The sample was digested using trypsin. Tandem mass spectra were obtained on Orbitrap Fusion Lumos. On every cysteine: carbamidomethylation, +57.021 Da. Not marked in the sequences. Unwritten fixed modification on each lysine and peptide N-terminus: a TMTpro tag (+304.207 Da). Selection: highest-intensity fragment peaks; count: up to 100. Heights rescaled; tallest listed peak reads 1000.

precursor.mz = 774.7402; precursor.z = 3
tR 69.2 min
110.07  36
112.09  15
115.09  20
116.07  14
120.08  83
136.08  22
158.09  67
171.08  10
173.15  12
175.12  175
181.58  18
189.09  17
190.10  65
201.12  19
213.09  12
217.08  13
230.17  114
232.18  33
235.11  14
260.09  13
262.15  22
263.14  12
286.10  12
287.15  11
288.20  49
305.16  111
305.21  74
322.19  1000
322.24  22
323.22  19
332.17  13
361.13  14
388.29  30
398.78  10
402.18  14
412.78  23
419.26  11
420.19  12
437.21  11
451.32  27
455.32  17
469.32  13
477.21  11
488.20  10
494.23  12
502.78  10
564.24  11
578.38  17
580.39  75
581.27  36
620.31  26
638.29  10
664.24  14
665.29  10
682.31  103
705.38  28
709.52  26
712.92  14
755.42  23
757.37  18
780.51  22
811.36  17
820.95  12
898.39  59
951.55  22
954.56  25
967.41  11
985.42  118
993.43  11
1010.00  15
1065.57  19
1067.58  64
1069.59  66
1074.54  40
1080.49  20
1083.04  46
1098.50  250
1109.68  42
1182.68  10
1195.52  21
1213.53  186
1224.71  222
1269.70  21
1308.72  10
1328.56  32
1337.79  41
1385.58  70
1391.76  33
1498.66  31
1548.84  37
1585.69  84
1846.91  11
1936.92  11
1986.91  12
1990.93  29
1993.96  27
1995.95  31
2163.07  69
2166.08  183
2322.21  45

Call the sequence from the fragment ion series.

Precursor m/z = 774.7402, charge = 3+, neutral mass = 2321.199 Da.

The y ions, taken from the C-terminus, build up from water plus a proton (19.018):
y1 175.12: +156.10 = R
y2 322.19: +147.07 = F
y3 437.21: +115.02 = D
y4 494.23: +57.02 = G
y5 581.27: +87.04 = S
y6 682.31: +101.04 = T
y7 811.36: +129.05 = E
y8 898.39: +87.03 = S
y9 985.42: +87.03 = S
y10 1098.50: +113.08 = L/I
y11 1213.53: +115.03 = D
y12 1328.56: +115.03 = D
y13 1385.58: +57.02 = G
y14 1498.66: +113.08 = L/I
y15 1585.69: +87.03 = S
MH+ exceeds the last y ion by 736.52, corresponding to K(+304.21) with the terminal +304.21

b ladder, read from the N-terminal end, beginning with a proton (1.007):
b ion 1109.68: +1108.67 = a stretch that the mass alone does not identify
b ion 1224.71: +115.03 = D
b ion 1337.79: +113.08 = L/I

Peptide matched to the spectrum: KSLGDDISSETSGDFR, computed mass 2321.200 Da. The steps do not tell L from I, so the letters chosen there are not shown by the ladders.

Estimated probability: 99%
Ion assignments: 175.12 = y1+ | 322.19 = y2+ | 437.21 = y3+ | 494.23 = y4+ | 581.27 = y5+ | 682.31 = y6+ | 811.36 = y7+ | 898.39 = y8+ | 985.42 = y9+ | 1098.50 = y10+ | 1213.53 = y11+ | 1328.56 = y12+ | 1385.58 = y13+ | 1498.66 = y14+ | 1585.69 = y15+ | 412.78 = b2++ | 469.32 = b3++ | 1109.68 = b5+ | 1224.71 = b6+ | 1337.79 = b7+ | 712.92 = b8++ | 820.95 = b10++ | 158.09 = y1-NH3+ | 305.16 = y2-NH3+ | 420.19 = y3-NH3+ | 477.21 = y4-NH3+ | 564.24 = y5-NH3+ | 665.29 = y6-NH3+ | 967.41 = y9-H2O+ | 1080.49 = y10-H2O+ | 1195.52 = y11-H2O+ | 709.52 = a1+ | 2322.21 = parent+ | 171.08 = internal TS-H2O | 189.09 = internal TS | 201.12 = internal SL | 217.08 = internal SE | 260.09 = internal SGD | 361.13 = internal TSGD | 112.09 = imm. R-NH3 | 120.08 = imm. F | 305.21 = cleaved tag